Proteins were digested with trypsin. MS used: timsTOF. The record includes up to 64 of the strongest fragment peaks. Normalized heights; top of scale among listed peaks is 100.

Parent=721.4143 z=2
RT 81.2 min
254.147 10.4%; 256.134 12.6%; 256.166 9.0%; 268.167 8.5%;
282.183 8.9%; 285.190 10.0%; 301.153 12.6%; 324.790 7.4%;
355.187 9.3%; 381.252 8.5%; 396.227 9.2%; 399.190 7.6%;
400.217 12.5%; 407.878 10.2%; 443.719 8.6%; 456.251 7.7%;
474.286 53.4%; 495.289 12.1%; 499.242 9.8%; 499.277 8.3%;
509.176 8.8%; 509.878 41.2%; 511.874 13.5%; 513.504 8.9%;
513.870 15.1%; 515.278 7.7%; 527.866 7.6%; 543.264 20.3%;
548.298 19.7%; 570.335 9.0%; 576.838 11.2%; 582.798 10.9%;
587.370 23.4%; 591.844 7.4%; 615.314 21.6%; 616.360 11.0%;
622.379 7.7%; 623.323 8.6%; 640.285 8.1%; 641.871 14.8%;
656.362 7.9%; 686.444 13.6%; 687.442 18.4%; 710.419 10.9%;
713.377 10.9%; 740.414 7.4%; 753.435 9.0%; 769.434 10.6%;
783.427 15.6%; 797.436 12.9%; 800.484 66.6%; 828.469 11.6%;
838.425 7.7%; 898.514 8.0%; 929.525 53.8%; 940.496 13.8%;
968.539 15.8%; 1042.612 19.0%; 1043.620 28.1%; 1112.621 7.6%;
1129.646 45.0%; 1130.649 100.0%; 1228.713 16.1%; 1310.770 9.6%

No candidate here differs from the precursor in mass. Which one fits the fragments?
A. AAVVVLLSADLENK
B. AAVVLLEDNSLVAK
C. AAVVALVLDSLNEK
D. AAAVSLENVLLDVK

D, sequence AAAVSLENVLLDVK. Per candidate, the matched b and y ions number 0 for A, 0 for B, 0 for C and 10 for D.

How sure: 99%
Fragment assignments:
y4 474.29
y5 587.37
y6 686.44
y7 800.48
y8 929.53
y9 1042.61
y10 1129.65
y11 1228.71
b5 400.22
b10 968.54
y10-NH3 1112.62
y12-NH3++ 641.87
b6-H2O 495.29
b9-NH3 838.43